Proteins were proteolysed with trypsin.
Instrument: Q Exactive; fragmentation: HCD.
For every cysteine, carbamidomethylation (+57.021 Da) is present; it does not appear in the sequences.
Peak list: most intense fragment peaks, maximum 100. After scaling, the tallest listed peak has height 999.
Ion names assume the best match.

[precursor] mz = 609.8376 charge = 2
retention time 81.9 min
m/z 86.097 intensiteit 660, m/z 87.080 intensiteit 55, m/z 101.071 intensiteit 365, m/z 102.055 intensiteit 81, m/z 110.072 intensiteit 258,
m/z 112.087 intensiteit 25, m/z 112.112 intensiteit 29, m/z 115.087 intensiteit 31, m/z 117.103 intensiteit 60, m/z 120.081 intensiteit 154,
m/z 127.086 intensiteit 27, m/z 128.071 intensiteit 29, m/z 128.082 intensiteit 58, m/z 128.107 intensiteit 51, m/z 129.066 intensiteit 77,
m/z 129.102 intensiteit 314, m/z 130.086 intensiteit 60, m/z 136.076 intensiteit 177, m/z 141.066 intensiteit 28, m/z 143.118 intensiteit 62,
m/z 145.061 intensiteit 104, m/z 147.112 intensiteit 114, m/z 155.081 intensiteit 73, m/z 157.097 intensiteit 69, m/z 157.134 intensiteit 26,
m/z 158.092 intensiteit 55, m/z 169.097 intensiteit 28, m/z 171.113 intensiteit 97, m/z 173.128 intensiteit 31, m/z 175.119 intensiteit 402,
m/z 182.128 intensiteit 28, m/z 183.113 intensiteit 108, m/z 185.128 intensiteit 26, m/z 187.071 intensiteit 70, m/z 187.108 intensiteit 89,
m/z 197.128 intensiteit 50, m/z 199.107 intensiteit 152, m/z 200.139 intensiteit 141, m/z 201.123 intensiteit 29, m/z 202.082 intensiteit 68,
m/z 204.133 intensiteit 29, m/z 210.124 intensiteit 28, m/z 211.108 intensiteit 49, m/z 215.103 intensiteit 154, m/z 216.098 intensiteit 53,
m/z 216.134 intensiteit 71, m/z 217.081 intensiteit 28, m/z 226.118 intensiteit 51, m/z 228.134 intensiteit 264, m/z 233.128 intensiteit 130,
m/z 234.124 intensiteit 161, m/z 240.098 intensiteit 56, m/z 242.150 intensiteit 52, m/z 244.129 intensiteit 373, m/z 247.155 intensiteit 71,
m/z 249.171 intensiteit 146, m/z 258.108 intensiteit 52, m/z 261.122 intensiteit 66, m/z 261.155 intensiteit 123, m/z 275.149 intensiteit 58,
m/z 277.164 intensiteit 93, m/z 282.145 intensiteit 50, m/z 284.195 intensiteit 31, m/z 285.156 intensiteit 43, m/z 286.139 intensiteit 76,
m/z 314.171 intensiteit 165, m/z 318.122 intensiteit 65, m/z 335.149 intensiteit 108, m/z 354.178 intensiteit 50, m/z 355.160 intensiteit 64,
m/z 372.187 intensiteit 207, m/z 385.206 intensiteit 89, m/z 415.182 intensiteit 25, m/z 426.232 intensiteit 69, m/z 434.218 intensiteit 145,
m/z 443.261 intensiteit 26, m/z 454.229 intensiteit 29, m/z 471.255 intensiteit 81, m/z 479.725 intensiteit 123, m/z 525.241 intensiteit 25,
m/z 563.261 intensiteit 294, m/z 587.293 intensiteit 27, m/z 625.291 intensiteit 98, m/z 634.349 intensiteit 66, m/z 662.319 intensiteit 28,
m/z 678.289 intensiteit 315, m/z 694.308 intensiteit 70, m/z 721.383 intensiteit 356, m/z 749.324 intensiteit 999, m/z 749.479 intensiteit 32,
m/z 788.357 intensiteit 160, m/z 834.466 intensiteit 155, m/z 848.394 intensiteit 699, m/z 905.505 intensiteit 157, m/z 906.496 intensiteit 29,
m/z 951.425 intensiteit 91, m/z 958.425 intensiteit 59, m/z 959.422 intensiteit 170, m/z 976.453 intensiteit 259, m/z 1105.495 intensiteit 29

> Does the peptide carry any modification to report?
No modification to report.

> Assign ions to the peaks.
L/I immonium (86.097), R-NH3 immonium (112.087), y1-NH3 (158.092), y1 (175.119), a2 (187.108), b2 (215.103), b3 (314.171), b4 (385.206), y6 (634.349), y7 (721.383), y8 (834.466), y9 (905.505)

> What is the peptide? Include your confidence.
  VDVAISTSSLAR (confidence 0.99)

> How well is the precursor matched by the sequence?
The expected m/z is 609.8381, making the error -0.8 ppm.

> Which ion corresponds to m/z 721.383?
mz=721.383; ion=y7; description=the last 7 residues (STSSLAR), charge 1+